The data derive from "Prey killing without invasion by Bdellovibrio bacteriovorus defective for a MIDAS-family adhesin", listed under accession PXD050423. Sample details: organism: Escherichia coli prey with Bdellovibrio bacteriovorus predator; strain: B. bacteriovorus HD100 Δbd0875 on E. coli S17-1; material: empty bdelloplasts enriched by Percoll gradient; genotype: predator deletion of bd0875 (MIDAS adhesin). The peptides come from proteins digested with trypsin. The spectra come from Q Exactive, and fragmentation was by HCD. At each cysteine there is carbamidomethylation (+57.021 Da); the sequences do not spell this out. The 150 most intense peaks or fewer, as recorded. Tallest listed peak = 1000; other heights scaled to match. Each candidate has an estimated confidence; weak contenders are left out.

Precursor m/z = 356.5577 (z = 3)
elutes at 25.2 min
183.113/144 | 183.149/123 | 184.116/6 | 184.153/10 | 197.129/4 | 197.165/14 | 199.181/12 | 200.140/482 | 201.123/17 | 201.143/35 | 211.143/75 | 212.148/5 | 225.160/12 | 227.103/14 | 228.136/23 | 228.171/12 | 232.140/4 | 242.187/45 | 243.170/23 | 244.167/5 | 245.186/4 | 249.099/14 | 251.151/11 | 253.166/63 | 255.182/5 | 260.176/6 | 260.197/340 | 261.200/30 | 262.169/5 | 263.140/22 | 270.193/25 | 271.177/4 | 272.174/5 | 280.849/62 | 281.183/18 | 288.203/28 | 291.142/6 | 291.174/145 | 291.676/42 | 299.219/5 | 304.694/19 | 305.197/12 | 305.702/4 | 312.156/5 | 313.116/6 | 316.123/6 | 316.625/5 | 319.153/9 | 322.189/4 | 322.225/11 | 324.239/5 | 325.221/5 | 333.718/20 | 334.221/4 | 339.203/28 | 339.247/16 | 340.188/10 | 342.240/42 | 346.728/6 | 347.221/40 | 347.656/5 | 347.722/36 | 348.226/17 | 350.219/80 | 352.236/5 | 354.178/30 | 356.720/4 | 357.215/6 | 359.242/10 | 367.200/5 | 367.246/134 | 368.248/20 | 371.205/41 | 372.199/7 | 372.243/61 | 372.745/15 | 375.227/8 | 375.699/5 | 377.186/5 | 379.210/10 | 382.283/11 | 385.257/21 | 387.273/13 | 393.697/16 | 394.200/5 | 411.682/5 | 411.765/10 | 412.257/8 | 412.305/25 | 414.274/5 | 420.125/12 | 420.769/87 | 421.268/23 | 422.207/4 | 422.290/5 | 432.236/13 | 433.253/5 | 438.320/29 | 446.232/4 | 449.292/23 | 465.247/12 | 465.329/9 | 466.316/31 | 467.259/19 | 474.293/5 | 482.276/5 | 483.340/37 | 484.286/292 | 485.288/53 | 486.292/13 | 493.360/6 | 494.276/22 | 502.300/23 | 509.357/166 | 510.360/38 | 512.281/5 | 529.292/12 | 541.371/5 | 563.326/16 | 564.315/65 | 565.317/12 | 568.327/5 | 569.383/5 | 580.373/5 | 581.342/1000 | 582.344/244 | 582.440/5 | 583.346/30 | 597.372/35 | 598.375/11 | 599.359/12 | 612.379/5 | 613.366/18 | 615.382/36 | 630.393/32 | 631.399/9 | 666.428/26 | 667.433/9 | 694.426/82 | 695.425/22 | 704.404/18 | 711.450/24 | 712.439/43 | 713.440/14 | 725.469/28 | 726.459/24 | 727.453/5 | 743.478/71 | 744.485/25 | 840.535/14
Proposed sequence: NIPLRVDLK
Conf.: 0.99
Could also be: -
Modified residues: none
Mass error: +1.3 ppm
Share of listed intensity explained: 63%
Bond coverage: 6 of 8
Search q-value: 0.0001
Fragment ions: 200.140 (a2); 201.143 (a2 isotope); 228.136 (b2); 242.187 (y2-H2O); 243.170 (y2-NH3); 260.197 (y2); 261.200 (y2 isotope); 280.849 (y7+++); 281.183 (y7+++ isotope); 347.221 (b6++); 347.722 (b6++ isotope); 348.226 (b6++ 2nd isotope); 357.215 (y3-H2O); 367.246 (int. PLR); 368.248 (int. PLR isotope); 371.205 (int. RVD); 372.243 (y6++); 372.745 (y6++ isotope); 375.227 (y3); 411.765 (y7-H2O++); 412.257 (y7-NH3++); 420.769 (y7++); 421.268 (y7++ isotope); 466.316 (int. PLRV); 474.293 (y4); 484.286 (int. LRVD); 485.288 (int. LRVD isotope); 486.292 (int. LRVD 2nd isotope); 581.342 (int. PLRVD); 582.344 (int. PLRVD isotope); 583.346 (int. PLRVD 2nd isotope); 612.379 (y5-H2O); 613.366 (y5-NH3); 630.393 (y5); 631.399 (y5 isotope); 694.426 (int. PLRVDL); 695.425 (int. PLRVDL isotope); 725.469 (y6-H2O); 726.459 (y6-NH3); 743.478 (y6); 744.485 (y6 isotope); 840.535 (y7)